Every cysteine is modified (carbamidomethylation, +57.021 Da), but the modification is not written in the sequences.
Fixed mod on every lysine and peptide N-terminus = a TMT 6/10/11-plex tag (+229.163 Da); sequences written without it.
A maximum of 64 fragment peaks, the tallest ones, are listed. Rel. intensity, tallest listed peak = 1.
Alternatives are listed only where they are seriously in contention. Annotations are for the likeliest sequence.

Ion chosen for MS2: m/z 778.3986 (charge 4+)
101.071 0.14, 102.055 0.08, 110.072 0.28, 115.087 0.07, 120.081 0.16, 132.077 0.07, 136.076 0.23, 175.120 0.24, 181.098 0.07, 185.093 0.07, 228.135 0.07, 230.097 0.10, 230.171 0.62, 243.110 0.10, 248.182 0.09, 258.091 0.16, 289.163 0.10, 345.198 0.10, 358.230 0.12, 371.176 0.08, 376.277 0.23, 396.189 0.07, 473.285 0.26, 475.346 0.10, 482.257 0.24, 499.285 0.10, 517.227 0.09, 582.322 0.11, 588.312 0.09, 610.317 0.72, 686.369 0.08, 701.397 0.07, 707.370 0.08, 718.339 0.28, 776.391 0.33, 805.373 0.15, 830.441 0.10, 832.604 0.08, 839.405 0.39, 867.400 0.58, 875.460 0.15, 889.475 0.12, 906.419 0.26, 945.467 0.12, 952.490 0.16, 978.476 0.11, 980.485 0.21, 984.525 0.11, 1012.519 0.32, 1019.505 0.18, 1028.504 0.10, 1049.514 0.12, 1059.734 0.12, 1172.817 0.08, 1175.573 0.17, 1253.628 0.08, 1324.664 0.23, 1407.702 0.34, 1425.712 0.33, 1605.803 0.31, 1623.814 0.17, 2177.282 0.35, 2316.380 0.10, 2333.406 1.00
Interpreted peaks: 101.071 (immonium Q), 110.072 (immonium H), 120.081 (immonium F), 175.120 (y1), 230.171 (intact tag), 517.227 (y4-NH3), 718.339 (y6), 805.373 (y7), 875.460 (b6), 906.419 (y8), 984.525 (a7), 1012.519 (b7), 1019.505 (y9), 1253.628 (b10), 1324.664 (b11), 1407.702 (b12-H2O), 1425.712 (b12), 1605.803 (b14-H2O), 1623.814 (b14)
Shortlist:
1. FAGQNQHPSGATPTLNQLLTSPSPMMR - 90%
PTMs: only the fixed ones
Elemental formula: C131[13C]4H217N38[15N]O41S2
Theoretical neutral mass: 3109.5640 Da
Matched intensity: 36%
Backbone bonds with an ion: 11 of 26
Protein match: AT-rich interactive domain-containing protein 1B (ARID1B, Q8NFD5)
Neutral mass: 3109.565 Da
Order taken from the database: F1-Q6, P8-G10, P13-T14, L15-L18, P22-M26

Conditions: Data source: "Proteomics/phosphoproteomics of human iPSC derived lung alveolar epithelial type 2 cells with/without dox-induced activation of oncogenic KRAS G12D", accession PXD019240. Origin (species): Homo sapiens. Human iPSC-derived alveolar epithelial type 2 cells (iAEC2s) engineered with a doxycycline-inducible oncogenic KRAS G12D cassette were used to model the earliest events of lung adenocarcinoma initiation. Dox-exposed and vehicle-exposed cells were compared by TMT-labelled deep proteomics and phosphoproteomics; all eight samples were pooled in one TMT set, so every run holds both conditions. Sample details: strain: iPSC line with NKX2-1 GFP and SFTPC tdTomato reporters; material: iPSC-derived alveolar epithelial type 2 cells; genotype: doxycycline-inducible KRAS G12D in AAVS1; extract: whole proteome; tmt mix: doxycycline vs vehicle. The protein sample was treated with trypsin for digestion. The spectra were recorded on Q Exactive HF-X. Charge deconvolution was applied to those fragments whose charge was readable.